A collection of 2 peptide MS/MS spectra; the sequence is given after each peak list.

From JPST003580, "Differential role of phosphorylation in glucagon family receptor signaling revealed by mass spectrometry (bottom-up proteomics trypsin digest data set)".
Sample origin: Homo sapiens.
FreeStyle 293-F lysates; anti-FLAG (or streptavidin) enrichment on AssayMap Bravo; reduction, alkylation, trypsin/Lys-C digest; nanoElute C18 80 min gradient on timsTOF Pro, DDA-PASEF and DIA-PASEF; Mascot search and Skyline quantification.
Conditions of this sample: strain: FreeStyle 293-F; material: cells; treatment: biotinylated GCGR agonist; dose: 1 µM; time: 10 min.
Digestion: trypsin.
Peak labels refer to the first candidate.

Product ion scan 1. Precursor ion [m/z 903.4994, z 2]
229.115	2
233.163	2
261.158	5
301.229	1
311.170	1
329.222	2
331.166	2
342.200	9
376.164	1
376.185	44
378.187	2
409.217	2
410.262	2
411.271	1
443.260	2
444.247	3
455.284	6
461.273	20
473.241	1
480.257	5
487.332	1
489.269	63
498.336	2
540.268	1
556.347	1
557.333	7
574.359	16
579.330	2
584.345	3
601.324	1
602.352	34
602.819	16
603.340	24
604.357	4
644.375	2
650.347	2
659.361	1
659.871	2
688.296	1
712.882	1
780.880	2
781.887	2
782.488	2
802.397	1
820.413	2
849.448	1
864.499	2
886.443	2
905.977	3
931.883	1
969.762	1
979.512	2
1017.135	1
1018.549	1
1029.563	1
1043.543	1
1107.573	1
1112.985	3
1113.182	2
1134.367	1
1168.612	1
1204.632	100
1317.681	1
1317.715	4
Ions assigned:
| m/z | ion |
|---|---|
| 233.163 | a2 |
| 261.158 | b2 |
| 342.200 | LDL internal |
| 376.185 | b3 |
| 409.217 | y3 |
| 455.284 | LDLI internal |
| 461.273 | a4 |
| 480.257 | y4 |
| 489.269 | b4 |
| 574.359 | a5 |
| 579.330 | y5 |
| 584.345 | b5-18 |
| 602.352 | b5 |
| 602.819 | y11^2+ |
| 650.347 | y12-18^2+ |
| 659.361 | y12^2+ |
| 864.499 | y8 |
| 979.512 | y9 |
| 1043.543 | b9 |
| 1107.573 | y10 |
| 1204.632 | y11 |
| 1317.715 | y12 |
Rank 1: FLDLIPQDTLAVASFR (prob. 0.99)

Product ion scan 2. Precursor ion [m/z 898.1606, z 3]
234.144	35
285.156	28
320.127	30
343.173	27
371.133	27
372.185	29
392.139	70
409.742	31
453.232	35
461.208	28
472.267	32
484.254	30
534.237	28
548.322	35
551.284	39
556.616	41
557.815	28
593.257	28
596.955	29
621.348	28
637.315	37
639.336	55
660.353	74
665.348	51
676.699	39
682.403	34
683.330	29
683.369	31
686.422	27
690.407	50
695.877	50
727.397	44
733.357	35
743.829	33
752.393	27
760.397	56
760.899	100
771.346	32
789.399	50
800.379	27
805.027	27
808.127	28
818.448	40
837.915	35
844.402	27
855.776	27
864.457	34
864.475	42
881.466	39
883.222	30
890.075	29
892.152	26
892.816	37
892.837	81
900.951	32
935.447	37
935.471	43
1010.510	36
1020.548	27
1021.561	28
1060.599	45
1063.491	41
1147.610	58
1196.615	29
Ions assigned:
| m/z | ion |
|---|---|
| 409.742 | y7^2+ |
| 639.336 | b11^2+ |
| 690.407 | y6 |
| 695.877 | b12^2+ |
| 727.397 | b6 |
| 760.397 | b13^2+ |
| 760.899 | b13^2+ 13C |
| 864.475 | b7 |
| 881.466 | b15^2+ |
| 892.152 | prec-18^3+ |
| 1020.548 | b9 |
| 1060.599 | y9 |
Rank 1: EVTQLRHGVQELEIELQSQLSKK (prob. 0.90)